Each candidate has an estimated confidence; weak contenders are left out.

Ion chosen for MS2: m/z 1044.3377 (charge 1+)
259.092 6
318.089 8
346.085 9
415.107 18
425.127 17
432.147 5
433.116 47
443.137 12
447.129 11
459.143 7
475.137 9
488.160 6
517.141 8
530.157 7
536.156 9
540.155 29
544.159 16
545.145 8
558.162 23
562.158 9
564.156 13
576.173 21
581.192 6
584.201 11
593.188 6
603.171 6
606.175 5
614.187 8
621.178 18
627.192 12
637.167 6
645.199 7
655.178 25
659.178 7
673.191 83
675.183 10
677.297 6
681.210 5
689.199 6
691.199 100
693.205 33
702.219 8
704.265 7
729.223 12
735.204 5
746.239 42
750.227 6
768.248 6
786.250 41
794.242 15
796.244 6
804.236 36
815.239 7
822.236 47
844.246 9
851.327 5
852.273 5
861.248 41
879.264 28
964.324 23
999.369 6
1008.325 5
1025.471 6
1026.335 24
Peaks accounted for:
- 584.201: y5
- 786.250: y7 +SD
- 259.092: b2 +EE
- 576.173: b5 +SDD
- 691.199: b6 +D
- 822.236: b7 +M
- 879.264: b8 +G
- 681.210: y6-H2O
- 768.248: y7-H2O
- 443.137: b4-H2O
- 558.162: b5-H2O
- 673.191: b6-H2O
- 804.236: b7-H2O
- 861.248: b8-H2O
- 794.242: a7
- 1026.335: precursor-H2O
- 318.089: SDD internal
- 346.085: DDD internal
- 433.116: SDDD internal
- 447.129: ESDD internal
Top candidate: EESDDDMGF
Conf.: 0.99
Elemental formula: C41H57N9O21S
Mass error: -8.2 ppm
Residues the ladder does not order: S3-D4

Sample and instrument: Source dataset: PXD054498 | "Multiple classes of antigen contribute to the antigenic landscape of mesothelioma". The sample material stems from Homo sapiens. Sample details: material: pleural effusion cells; clinical group: epithelioid malignant pleural mesothelioma; extract: HLA class I peptides (W6/32 immunoprecipitation). Which protease was used? None; the peptides were measured undigested. Acquired on Bruker Daltonics timsTOF series.